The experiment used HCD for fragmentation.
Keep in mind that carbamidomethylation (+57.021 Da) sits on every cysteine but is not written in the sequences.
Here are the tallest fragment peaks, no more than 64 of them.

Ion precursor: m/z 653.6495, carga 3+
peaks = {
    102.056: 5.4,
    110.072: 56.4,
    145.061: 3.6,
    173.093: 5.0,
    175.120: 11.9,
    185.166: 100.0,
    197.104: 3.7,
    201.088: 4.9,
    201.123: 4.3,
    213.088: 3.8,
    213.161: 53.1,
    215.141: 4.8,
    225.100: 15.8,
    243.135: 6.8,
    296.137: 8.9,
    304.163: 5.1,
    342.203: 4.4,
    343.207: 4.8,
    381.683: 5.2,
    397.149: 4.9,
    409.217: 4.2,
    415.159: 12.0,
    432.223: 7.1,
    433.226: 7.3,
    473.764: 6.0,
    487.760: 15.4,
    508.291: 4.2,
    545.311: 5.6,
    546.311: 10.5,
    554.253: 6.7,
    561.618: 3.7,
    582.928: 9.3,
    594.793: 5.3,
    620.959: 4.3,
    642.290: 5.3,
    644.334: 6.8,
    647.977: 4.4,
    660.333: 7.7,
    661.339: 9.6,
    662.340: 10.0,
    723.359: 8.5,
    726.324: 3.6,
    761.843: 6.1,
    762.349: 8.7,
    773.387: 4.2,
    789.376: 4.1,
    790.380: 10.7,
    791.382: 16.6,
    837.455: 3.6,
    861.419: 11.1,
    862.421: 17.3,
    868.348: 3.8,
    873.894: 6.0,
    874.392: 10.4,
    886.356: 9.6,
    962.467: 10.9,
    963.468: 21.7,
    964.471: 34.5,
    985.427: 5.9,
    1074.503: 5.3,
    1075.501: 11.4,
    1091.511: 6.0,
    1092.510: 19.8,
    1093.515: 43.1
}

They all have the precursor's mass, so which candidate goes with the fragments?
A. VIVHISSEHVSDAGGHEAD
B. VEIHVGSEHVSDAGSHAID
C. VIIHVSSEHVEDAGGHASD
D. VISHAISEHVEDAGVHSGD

Candidate D. In terms of matched b and y ions, the counts are 2 for A, 1 for B, 2 for C and 12 for D.

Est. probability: 0.99
Marked peaks: 102.056 imm E | 110.072 imm H | 145.061 int SG | 185.166 a2 | 197.104 int SH-CO | 201.123 int IS | 213.161 b2 | 225.100 int SH | 296.137 int SHA | 397.149 y4-H2O | 415.159 y4 | 487.760 b9++ | 508.291 b5 | 582.928 y17+++ | 642.290 y7 | 647.977 precursor-NH3+++ | 723.359 b14++ | 726.324 y14++ | 761.843 y15++ | 762.349 y15++ 13C | 837.455 b8 | 868.348 y9-H2O | 873.894 y17++ | 874.392 y17++ 13C | 886.356 y9 | 985.427 y10